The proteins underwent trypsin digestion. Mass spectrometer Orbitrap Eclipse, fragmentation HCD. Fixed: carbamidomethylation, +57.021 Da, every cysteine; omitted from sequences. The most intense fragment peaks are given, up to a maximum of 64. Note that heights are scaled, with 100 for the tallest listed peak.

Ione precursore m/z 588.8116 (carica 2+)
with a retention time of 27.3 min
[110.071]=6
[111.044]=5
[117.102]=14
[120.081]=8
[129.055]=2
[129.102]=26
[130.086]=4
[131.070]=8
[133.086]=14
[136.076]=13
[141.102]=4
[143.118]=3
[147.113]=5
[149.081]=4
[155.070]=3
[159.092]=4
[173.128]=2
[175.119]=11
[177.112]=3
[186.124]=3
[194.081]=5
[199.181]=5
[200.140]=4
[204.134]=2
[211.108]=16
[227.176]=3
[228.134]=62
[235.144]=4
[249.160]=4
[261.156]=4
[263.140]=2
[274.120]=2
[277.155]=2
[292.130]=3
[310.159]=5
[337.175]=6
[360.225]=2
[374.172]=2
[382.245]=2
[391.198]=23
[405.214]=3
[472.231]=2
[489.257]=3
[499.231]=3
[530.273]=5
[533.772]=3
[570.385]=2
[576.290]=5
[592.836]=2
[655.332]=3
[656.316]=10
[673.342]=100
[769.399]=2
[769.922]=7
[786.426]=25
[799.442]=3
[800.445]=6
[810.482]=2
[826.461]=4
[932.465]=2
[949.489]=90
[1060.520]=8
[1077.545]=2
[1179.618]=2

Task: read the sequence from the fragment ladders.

Neutral mass 1175.609 Da (precursor m/z 588.8116, 2+).

From the C-terminus, the y series, with water plus one proton (19.018) as its origin:
y1 175.119: +156.101 = R
y3 489.257: +314.138 = a mass that would fit Q + W
y4 576.290: +87.033 = S
y5 673.342: +97.052 = P
y6 786.426: +113.084 = L/I
y7 949.489: +163.063 = Y
y8 1077.545: +128.056 = Q
Remaining mass between the last y ion and MH+: 99.07 = V

The b series is read from the N-terminus and starts from a proton (1.007):
b2 228.134: +227.127 = a mass that would fit A + R, or L/I + N, or Q + V
b3 391.198: +163.064 = Y

So far the sequence reads VQYLPS<314.138>R, with masses in place of the unread parts. L = Leu or Ile.

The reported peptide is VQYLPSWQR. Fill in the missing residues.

The gap of 314.138 is WQ, calculated 314.138.
Calculated mass 1175.609 Da; observed 1175.609 Da.

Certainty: 0.99
Annotated peaks: {"y5": 673.34, "y7": 949.49, "b2": 228.13, "y6": 786.43, "b3": 391.20, "b2-NH3": 211.11, "Y immonium": 136.08, "y1": 175.12, "y5-NH3": 656.32, "y8-NH3": 1060.52, "y5^2": 337.18, "y4": 576.29, "y8-H2O^2": 530.27, "a2": 200.14, "YL-CO internal": 249.16, "W immonium": 159.09, "y5-H2O": 655.33, "QY internal": 292.13, "PSWQ internal": 499.23, "QYL internal": 405.21, "y3": 489.26, "y7-NH3": 932.47, "y3-NH3": 472.23, "b3-NH3": 374.17, "y6-NH3": 769.40, "y8": 1077.55, "SW internal": 274.12, "YL internal": 277.16}